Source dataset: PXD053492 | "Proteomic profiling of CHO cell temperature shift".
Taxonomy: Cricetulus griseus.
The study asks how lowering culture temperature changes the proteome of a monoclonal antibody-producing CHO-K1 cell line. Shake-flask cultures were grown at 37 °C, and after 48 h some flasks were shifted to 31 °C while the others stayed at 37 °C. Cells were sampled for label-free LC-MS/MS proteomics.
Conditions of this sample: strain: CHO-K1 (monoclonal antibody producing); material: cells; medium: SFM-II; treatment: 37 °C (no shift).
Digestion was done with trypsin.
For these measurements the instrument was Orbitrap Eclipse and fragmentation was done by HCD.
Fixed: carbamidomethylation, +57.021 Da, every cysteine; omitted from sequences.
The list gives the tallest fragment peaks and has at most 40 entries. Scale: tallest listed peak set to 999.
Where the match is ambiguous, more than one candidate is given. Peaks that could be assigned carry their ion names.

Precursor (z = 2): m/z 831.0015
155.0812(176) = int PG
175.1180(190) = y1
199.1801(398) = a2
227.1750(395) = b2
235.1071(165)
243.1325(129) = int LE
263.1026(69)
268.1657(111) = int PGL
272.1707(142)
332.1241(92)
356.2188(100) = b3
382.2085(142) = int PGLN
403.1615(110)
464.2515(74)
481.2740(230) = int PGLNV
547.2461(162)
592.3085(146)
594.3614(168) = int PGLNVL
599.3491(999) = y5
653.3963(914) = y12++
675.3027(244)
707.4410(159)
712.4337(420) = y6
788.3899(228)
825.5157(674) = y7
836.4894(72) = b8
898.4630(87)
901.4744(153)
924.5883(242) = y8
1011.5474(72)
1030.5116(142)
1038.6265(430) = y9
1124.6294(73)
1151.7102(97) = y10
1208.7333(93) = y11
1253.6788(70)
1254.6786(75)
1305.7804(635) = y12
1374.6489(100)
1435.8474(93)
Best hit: ILEPGLNVLIPVLDR
Conf.: very strong
Modifications: none | Error: -2.3 ppm | Bonds covered: 10 of 14
Further peaks fit a co-eluting peptide: DFSALESQLQDTQELLQEENR, 3+, precursor 831.73. Ions: b2 263.1026, y4 547.2461, y5 675.3027, y6 788.3899, y7 901.4744, y8 1030.5116, y11 1374.6489